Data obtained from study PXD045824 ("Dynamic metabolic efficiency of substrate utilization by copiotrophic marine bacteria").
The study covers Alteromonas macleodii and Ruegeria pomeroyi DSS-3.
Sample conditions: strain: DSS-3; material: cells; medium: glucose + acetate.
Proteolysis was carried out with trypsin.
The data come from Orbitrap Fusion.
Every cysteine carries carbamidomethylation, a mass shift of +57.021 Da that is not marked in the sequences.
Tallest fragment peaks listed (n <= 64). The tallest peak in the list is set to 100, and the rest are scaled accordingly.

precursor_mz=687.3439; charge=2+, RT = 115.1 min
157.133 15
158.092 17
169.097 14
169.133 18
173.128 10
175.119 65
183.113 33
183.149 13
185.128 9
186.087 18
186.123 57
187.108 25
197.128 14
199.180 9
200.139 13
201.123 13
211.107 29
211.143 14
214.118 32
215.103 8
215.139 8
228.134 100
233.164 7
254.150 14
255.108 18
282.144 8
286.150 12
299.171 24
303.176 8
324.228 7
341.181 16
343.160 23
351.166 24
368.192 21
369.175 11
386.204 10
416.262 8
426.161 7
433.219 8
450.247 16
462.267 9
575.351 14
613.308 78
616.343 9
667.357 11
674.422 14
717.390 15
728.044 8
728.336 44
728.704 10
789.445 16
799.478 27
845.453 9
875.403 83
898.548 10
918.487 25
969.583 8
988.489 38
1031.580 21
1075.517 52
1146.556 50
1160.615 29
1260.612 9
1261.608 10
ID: LNASLFDYFQR (99%)
Molecular formula: C64H92N16O18; Monoisotopic mass: 1372.6776 Da; Mass error: -3.1 ppm; Matched intensity: 55%; Backbone bonds with an ion: 9 of 10; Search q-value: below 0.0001; Protein match: DNA-directed DNA polymerase (SPO1807, Q5LSG1); Location: 181-191; Organism: Ruegeria pomeroyi; Observed mass: 1372.673 Da; Order not fixed by the main ion series: L1-N2
Identified fragments: y1-NH3 at 158.09 | internal SL-CO at 173.13 | y1 at 175.12 | internal SL-H2O at 183.11 | internal NA at 186.09 | a2 at 200.14 | internal SL at 201.12 | b2-NH3 at 211.11 | b2 at 228.13 | b3-NH3 at 282.14 | y2-NH3 at 286.15 | b3 at 299.17 | y2 at 303.18 | b4-H2O at 368.19 | b4-NH3 at 369.18 | b4 at 386.20 | y3-NH3 at 433.22 | y3 at 450.25 | y4 at 613.31 | y5 at 728.34 | y6 at 875.40 | y7 at 988.49 | y8 at 1075.52 | y9 at 1146.56